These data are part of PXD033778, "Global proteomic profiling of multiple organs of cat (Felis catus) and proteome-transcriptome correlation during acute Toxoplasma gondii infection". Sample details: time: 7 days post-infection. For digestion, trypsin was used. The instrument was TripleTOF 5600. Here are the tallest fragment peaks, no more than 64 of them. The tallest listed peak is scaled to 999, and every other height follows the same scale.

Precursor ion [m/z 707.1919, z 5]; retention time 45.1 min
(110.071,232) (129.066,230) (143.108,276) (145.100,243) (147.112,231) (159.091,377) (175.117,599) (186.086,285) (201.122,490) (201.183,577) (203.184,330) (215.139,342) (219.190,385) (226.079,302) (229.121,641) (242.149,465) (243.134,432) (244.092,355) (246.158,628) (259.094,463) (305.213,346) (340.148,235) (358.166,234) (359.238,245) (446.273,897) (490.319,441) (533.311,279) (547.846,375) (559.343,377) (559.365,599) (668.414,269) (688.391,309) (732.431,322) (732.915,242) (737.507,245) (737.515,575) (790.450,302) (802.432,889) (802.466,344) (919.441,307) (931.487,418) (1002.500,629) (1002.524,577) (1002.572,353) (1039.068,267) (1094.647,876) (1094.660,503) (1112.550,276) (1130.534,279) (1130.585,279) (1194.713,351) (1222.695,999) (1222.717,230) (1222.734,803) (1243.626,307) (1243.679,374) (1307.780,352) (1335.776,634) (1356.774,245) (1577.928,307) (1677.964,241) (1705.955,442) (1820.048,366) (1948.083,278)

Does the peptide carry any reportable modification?
Yes, the peptide has an iTRAQ 8-plex tag on the N-terminus and an iTRAQ 8-plex tag on K1.

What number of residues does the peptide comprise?
A total of 26 residues.

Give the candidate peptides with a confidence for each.
[iTRAQ8plex]-K[iTRAQ8plex]LEDQLQGGQLEEVILQAENELSLAR [0.99]

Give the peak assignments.
175.117: y1, 246.158: y2, 305.213: tag ion, 359.238: y3, 446.273: y4, 490.319: b3^2+, 547.846: b4^2+, 559.365: y5, 668.414: b6^2+, 688.391: y6, 732.431: b7^2+, 737.515: b1, 802.432: y7, 931.487: y8, 1002.524: y9, 1039.068: b13^2+, 1094.660: b4, 1112.550: y10-18, 1130.585: y10, 1222.717: b5, 1243.679: y11, 1356.774: y12, 1577.928: b9, 1705.955: b10, 1948.083: b12